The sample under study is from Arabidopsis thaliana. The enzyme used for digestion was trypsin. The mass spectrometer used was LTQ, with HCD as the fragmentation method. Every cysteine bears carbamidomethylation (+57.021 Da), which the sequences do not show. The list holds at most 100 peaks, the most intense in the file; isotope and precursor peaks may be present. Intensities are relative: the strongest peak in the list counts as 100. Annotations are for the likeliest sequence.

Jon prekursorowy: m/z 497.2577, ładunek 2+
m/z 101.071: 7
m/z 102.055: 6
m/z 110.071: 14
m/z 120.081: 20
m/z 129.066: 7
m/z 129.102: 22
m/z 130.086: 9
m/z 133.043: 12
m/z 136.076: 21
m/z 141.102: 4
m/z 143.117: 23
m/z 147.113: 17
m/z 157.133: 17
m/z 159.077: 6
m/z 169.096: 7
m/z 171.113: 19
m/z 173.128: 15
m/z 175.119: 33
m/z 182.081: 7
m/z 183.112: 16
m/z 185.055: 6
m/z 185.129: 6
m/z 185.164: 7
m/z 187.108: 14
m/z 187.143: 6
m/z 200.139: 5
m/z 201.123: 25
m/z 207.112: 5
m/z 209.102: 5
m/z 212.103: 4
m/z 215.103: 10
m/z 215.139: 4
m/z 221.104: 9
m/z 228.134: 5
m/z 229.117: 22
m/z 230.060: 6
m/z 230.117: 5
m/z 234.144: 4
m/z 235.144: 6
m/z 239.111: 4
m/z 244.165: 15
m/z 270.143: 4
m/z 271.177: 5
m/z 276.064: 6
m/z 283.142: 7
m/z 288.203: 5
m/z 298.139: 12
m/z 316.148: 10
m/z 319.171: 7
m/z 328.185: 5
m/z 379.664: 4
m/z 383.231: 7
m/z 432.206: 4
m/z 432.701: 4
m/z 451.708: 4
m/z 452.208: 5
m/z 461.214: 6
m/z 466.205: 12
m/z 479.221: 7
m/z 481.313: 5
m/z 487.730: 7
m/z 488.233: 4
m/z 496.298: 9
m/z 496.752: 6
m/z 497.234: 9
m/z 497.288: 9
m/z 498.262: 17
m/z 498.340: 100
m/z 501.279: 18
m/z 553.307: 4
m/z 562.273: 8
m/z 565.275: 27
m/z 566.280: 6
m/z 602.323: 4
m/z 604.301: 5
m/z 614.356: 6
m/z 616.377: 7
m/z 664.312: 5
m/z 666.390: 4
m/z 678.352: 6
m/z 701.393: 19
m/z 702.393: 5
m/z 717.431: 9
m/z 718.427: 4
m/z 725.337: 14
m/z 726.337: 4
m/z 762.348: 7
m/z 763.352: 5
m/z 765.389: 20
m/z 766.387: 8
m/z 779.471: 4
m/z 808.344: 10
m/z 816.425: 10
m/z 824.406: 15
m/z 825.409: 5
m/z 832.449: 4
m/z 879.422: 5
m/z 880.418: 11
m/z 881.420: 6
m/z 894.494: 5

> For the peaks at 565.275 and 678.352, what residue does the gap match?
The spacing comes out at 113.077. That corresponds to leucine or isoleucine (L/I), residue mass 113.084.

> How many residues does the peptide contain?
9 residues in total.

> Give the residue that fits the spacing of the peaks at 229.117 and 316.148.
Observed difference: 87.031. Matching residue: serine (S). Residue mass: 87.032.

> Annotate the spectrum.
175.12 → y1
201.12 → a2
229.12 → b2
283.14 → y5^2+
298.14 → b3-H2O
316.15 → b3
319.17 → y3
466.21 → y4
501.28 → y5-CH4SO
565.28 → y5
566.28 → y5 13C
614.36 → y6-CH4SO
678.35 → y6
701.39 → y7-CH4SO
702.39 → y7-CH4SO 13C
765.39 → y7
766.39 → y7 13C
880.42 → y8
881.42 → y8 13C

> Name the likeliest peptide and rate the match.
LDSIVM(ox)GSR
Certainty: 0.99

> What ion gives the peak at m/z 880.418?
Peak m/z 880.418 -> y8: the last 8 residues (DSIVMGSR), charge 1+.

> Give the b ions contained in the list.
b2 and b3.

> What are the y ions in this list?
y1, y3, y4, y5, y6, y7 and y8.

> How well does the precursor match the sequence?
The calculated m/z comes out at 497.2553, for an error of +4.8 ppm.